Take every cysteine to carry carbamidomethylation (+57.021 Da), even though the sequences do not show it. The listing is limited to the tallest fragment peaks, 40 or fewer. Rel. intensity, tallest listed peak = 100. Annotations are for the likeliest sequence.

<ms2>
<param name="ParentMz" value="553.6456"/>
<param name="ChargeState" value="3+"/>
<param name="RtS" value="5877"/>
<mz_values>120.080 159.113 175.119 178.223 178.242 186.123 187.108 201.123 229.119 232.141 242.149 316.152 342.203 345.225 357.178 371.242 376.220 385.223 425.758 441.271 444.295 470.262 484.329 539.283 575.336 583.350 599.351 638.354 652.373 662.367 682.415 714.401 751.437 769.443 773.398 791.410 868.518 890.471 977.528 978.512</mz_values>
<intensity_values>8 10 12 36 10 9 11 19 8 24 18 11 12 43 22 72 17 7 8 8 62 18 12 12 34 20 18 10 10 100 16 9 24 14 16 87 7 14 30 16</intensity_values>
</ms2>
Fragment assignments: 175.12 is y1; 232.14 is y2; 345.23 is y3; 444.30 is y4; 575.34 is y5; 662.37 is y6; 791.41 is y7; 890.47 is y8; 242.15 is b2; 357.18 is b3; 470.26 is b4; 583.35 is b5; 682.42 is b6; 769.44 is b7; 868.52 is b8; 773.40 is y7-H2O; 751.44 is b7-H2O; 159.11 is VS-CO internal; 187.11 is VS internal; 201.12 is DI-CO internal; 229.12 is DI internal; 316.15 is SVE internal; 342.20 is DIL internal; 441.27 is DILV internal
Rank 1: LQDILVSVESMVIGR
Assignment confidence: near certain
Molecular formula: C72H127N19O23S | Calculated monoisotopic mass: 1657.9073 Da | Error: +4.6 ppm | Matched intensity: 68% | Observed mass: 1657.915 Da | Order not shown by the fragments: L1-Q2

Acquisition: Protease used: trypsin. Spectra from Orbitrap Fusion Lumos, fragmentation method HCD.